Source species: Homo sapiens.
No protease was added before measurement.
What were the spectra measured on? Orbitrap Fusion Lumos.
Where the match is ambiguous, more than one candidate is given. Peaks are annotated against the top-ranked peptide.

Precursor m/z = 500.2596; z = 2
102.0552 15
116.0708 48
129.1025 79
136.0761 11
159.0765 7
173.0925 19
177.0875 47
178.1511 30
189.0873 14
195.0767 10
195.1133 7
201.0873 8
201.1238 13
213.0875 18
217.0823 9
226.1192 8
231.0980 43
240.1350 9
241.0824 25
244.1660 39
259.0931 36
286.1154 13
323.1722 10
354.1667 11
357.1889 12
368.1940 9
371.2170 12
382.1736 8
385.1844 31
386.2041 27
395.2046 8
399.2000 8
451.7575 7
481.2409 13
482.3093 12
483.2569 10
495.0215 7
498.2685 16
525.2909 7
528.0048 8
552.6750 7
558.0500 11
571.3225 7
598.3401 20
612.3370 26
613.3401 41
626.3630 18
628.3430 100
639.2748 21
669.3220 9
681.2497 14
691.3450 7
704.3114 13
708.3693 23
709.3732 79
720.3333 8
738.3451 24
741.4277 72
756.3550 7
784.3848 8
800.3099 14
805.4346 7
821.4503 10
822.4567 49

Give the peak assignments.
116.0708,y1
244.1660,y2
571.3225,y5
628.3430,y6
741.4277,y7
371.2170,y7++
259.0931,b2
756.3550,b7
241.0824,b2-H2O
354.1667,b3-H2O
639.2748,b6-H2O
738.3451,b7-H2O
102.0552,a1
231.0980,a2
286.1154,int(GNN)
385.1844,int(GNNV)
399.2000,int(LGNN)

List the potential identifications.
EELGNNVKP, 99%
Probably mixed in: KEQPPQLSA, 2+, precursor 499.27. Ions: y2 177.0875, b3 386.2041, b4 483.2569, y6 612.3370, b6 708.3693, b7 821.4503